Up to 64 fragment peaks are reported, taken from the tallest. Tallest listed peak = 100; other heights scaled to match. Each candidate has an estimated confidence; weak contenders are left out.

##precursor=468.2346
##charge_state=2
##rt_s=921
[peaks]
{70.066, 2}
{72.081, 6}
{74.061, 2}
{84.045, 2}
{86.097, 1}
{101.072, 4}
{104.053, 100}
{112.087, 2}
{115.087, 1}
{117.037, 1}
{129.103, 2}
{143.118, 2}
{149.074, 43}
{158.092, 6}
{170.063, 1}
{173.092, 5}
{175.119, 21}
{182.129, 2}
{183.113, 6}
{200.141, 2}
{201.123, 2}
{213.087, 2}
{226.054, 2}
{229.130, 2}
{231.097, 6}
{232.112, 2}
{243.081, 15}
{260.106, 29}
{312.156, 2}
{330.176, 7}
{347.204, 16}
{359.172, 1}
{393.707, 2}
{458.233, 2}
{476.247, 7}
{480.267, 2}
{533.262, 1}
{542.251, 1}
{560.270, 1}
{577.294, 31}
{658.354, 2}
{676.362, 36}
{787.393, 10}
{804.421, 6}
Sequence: MQVTETAR (confidence 99%)
Modifications: none
Precursor error: +0.5 ppm
Observed mass: 934.455 Da
Marked peaks:
m/z 175.12: y1
m/z 347.20: y3
m/z 476.25: y4
m/z 577.29: y5
m/z 676.36: y6
m/z 804.42: y7
m/z 260.11: b2
m/z 359.17: b3
m/z 158.09: y1-17
m/z 229.13: y2-17
m/z 330.18: y3-17
m/z 458.23: y4-18
m/z 560.27: y5-17
m/z 658.35: y6-18
m/z 787.39: y7-17
m/z 393.71: y7-18^2
m/z 243.08: b2-17
m/z 232.11: a2
m/z 173.09: TA internal
m/z 183.11: VT-18 internal
m/z 201.12: VT internal
m/z 213.09: TE-18 internal
m/z 231.10: TE internal
m/z 72.08: Imm-V
m/z 74.06: Imm-T
m/z 84.05: Imm-E-18
m/z 101.07: Imm-Q
m/z 104.05: Imm-M
m/z 112.09: Imm-R-17

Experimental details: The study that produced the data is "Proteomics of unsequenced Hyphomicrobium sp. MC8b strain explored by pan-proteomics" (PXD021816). The material is from Hyphomicrobium sp. MC8b. The peptides result from digestion with trypsin. The instrument was Q Exactive HF.